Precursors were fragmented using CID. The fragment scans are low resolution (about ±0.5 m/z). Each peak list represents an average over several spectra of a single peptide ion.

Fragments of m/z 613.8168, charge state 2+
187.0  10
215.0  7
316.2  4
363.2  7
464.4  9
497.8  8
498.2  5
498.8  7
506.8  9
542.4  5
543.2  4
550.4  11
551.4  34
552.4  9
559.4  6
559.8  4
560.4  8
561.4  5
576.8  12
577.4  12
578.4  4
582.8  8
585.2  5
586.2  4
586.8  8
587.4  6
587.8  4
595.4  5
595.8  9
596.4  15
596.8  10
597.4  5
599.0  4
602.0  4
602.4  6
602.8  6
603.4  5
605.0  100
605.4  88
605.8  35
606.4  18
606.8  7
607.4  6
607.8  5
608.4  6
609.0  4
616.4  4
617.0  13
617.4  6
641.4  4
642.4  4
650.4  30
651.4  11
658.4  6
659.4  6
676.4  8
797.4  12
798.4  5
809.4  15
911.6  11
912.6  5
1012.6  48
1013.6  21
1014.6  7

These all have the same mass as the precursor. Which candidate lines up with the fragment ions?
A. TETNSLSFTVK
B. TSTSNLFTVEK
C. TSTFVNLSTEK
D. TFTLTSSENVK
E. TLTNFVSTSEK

The answer is E, TLTNFVSTSEK.

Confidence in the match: firm, 99%
Interpreted peaks: 187.0 (a_2); 316.2 (b_3); 363.2 (y_3); 464.4 (y_4); 506.8 (y_9²⁺); 551.4 (y_5); 552.4 (y_5 iso1); 559.4 (b_5-H2O); 560.4 (b_5-NH3); 577.4 (b_5); 578.4 (b_5 iso1); 605.0 (precursor-H2O²⁺); 650.4 (y_6); 651.4 (y_6 iso1); 658.4 (b_6-H2O); 676.4 (b_6); 797.4 (y_7); 798.4 (y_7 iso1); 911.6 (y_8); 912.6 (y_8 iso1); 1012.6 (y_9); 1013.6 (y_9 iso1)